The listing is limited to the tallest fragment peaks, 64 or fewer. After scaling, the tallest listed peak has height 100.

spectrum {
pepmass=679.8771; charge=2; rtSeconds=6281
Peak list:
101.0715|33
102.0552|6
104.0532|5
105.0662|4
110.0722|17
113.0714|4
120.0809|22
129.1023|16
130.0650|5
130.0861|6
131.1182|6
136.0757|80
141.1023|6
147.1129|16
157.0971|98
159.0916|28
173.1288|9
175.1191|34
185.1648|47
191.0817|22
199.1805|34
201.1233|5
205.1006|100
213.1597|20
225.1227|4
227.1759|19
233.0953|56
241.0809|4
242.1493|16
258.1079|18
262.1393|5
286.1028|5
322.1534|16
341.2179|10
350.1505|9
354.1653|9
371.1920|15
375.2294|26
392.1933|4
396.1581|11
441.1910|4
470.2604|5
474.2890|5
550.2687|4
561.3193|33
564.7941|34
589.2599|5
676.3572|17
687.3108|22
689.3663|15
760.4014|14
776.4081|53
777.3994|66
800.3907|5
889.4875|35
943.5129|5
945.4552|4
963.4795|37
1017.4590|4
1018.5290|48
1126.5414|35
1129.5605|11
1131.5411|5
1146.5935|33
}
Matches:
#1 VLQELSQWTVR (99%)
Molecular formula: C61H99N17O18
Matched intensity: 36%
Bond coverage: 8 of 10
Organism: Homo sapiens
Neutral mass: 1357.740 Da
Residues the ladder does not order: V1-L2, T9-V10
Explained peaks:
m/z 101.0715: imm Q
m/z 102.0552: imm E
m/z 159.0916: imm W
m/z 175.1191: y1
m/z 185.1648: a2
m/z 213.1597: b2
m/z 341.2179: b3
m/z 371.1920: int. LQE
m/z 375.2294: y3
m/z 470.2604: b4
m/z 561.3193: y4
m/z 564.7941: y9-18(2+)
m/z 689.3663: y5
m/z 776.4081: y6
m/z 889.4875: y7
m/z 1018.5290: y8
m/z 1129.5605: y9-17
m/z 1146.5935: y9
Apparently also in the isolation window: TMYWTDSVLDK, 2+, precursor 679.82. Ions: y1 147.1129, b2 233.0953, y2 262.1393, b3 396.1581, y4 474.2890, y7 777.3994, y8 963.4795, y9 1126.5414

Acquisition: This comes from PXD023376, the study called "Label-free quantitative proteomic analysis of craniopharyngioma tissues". Origin (species): Homo sapiens. Sample conditions: material: tumor tissue; clinical group: adamantinomatous craniopharyngioma. Cleavage enzyme: trypsin. The mass spectrometer used was Q Exactive Plus, with HCD as the fragmentation method.